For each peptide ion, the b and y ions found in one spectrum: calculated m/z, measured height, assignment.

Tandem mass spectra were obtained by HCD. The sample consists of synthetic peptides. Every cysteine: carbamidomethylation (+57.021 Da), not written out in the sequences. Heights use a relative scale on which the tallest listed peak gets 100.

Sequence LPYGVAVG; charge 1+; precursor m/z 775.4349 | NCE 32
(175.108,6) y2
(211.144,57) b2
(246.145,4) y3
(374.207,30) b3
(402.235,3) y5
(431.229,100) b4
(530.297,73) b5
(565.298,4) y6
(601.334,88) b6
(662.351,32) y7
(700.403,29) b7

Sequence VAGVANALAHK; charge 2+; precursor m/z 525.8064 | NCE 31
(147.113,47) y1
(171.113,51) b2
(228.134,64) b3
(284.172,18) y2
(327.203,17) b4
(355.209,19) y3
(362.709,7) y7²⁺
(412.243,10) y8²⁺
(440.754,57) y9²⁺
(468.293,6) y4
(476.272,60) y10²⁺
(539.330,10) y5
(653.373,30) y6
(724.410,100) y7
(880.500,76) y9
(951.537,28) y10

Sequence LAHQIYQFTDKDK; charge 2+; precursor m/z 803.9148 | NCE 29
(147.113,5) y1
(262.140,7) y2
(322.187,37) b3
(390.235,7) y3
(450.246,35) b4
(505.262,5) y4
(563.330,26) b5
(643.325,5) y10²⁺
(711.854,100) y11²⁺
(726.393,6) b6
(730.862,15) b12²⁺
(747.373,15) y12²⁺
(854.452,6) b7
(881.436,4) y7
(1044.500,40) y8
(1157.584,34) y9
(1217.595,4) b10
(1285.642,27) y10

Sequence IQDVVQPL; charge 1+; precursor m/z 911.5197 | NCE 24
(132.102,2) y1
(229.155,8) y2
(242.150,4) b2
(357.177,5) b3
(357.213,18) y3
(456.245,20) b4
(555.314,30) b5
(670.377,2) y6
(683.372,100) b6
(780.425,3) b7

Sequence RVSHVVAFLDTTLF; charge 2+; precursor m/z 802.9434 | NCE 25
(166.086,4) y1
(279.170,43) y2
(375.224,13) b7²⁺
(380.218,9) y3
(448.759,30) b8²⁺
(480.268,9) b4
(481.266,13) y4
(505.301,35) b9²⁺
(562.814,100) b10²⁺
(579.336,30) b5
(613.338,83) b11²⁺
(663.862,91) b12²⁺
(678.405,70) b6
(709.377,13) y6
(720.404,52) b13²⁺
(749.442,52) b7
(856.445,9) y7
(896.510,48) b8
(1009.594,43) b9
(1026.551,4) y9
(1124.621,35) b10
(1125.619,13) y10
(1225.669,22) b11
(1326.716,26) b12

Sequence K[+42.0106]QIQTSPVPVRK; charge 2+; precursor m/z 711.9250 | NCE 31
(147.113,4) y1
(299.171,100) b2
(303.214,10) y2
(412.255,43) b3
(499.335,62) y4
(540.314,17) b4
(562.843,6) y10²⁺
(641.362,16) b5
(695.456,53) y6
(782.488,53) y7
(883.536,67) y8
(1011.595,79) y9
(1124.679,92) y10
(1252.737,10) y11

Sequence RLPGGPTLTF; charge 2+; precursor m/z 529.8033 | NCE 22
(166.086,30) y1
(267.134,62) y2
(270.192,15) b2
(340.198,4) b7²⁺
(380.218,3) y3
(396.740,22) b8²⁺
(424.267,5) b4
(447.264,100) b9²⁺
(481.288,3) b5
(578.318,2) y5
(679.389,10) b7
(789.414,7) y8
(792.473,42) b8
(893.520,17) b9

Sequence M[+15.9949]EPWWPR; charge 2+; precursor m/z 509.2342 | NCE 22
(272.172,19) y2
(277.085,43) b2
(371.195,46) y5²⁺
(374.138,2) b3
(458.251,9) y3
(560.217,3) b4
(644.330,5) y4
(741.383,100) y5
(746.297,5) b5
(870.426,3) y6

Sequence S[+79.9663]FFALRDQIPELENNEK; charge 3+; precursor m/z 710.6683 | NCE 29
(147.113,3) y1
(315.074,3) b2
(390.198,1) y3
(462.142,9) b3
(486.735,91) y8²⁺
(504.241,5) y4
(523.229,3) b8²⁺
(533.180,2) b4
(543.277,3) y9²⁺
(579.771,1) b9²⁺
(633.284,8) y5
(742.871,5) y12²⁺
(746.368,19) y6
(799.413,10) y13²⁺
(834.931,26) y14²⁺
(875.411,12) y7
(908.465,16) y15²⁺
(917.392,2) b7
(972.463,100) y8
(982.000,1) y16²⁺
(1045.450,26) b8
(1085.547,1) y9
(1158.534,19) b9

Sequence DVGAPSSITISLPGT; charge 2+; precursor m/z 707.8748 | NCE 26
(120.066,1) y1
(215.103,4) b2
(272.124,14) b3
(274.140,100) y3
(343.161,11) b4
(387.224,4) y4
(474.256,2) y5
(587.340,1) y6
(688.388,2) y7
(727.362,4) b8
(828.410,2) b9
(941.494,3) b10
(1028.526,2) b11
(1072.589,3) y11
(1141.610,4) b12

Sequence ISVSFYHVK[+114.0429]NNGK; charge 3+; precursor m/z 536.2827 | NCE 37
(147.113,57) y1
(201.123,64) b2
(204.134,52) y2
(318.177,22) y3
(432.220,35) y4
(455.746,77) y7²⁺
(537.278,36) y8²⁺
(610.812,26) y9²⁺
(654.328,66) y10²⁺
(674.358,100) y5
(703.862,13) y11²⁺
(747.378,39) y12²⁺
(773.426,84) y6
(910.485,81) y7
(1073.549,43) y8
(1220.617,15) y9
(1307.649,17) y10

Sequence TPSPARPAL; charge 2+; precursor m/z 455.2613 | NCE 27
(132.102,4) y1
(199.108,33) b2
(286.140,13) b3
(300.192,4) y3
(312.695,43) y6²⁺
(356.211,18) y7²⁺
(389.714,4) b8²⁺
(404.737,58) y8²⁺
(456.293,3) y4
(527.330,14) y5
(610.331,2) b6
(624.383,100) y6
(711.415,80) y7
(778.421,2) b8
(808.468,10) y8

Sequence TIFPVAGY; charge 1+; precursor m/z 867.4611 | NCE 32
(182.081,11) y1
(215.139,41) b2
(239.103,10) y2
(310.140,23) y3
(459.260,14) b4
(506.261,100) y5
(653.329,35) y6

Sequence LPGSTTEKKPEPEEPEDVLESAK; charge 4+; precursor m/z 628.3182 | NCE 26
(147.113,3) y1
(211.144,6) b2
(218.150,2) y2
(274.158,5) y5²⁺
(305.182,8) y3
(323.692,4) y6²⁺
(355.198,2) b4
(381.206,1) y7²⁺
(434.225,15) y4
(465.577,2) b13³⁺
(471.766,1) b9²⁺
(494.253,90) y9²⁺
(508.591,23) b14³⁺
(540.942,13) b15³⁺
(547.309,44) y5
(583.956,9) b16³⁺
(584.814,4) b11²⁺
(622.299,22) b17³⁺
(623.296,6) y11²⁺
(633.340,1) b12²⁺
(646.377,15) y6
(655.321,4) b18³⁺
(671.822,3) y12²⁺
(686.336,1) b7
(693.016,1) b19³⁺
(697.862,13) b13²⁺
(761.404,47) y7
(762.383,100) b14²⁺
(767.376,11) y21³⁺
(799.727,34) y22³⁺
(810.909,2) b15²⁺
(875.431,8) b16²⁺
(890.447,11) y8
(932.944,30) b17²⁺
(982.478,11) b18²⁺
(987.499,29) y9
(1116.542,2) y10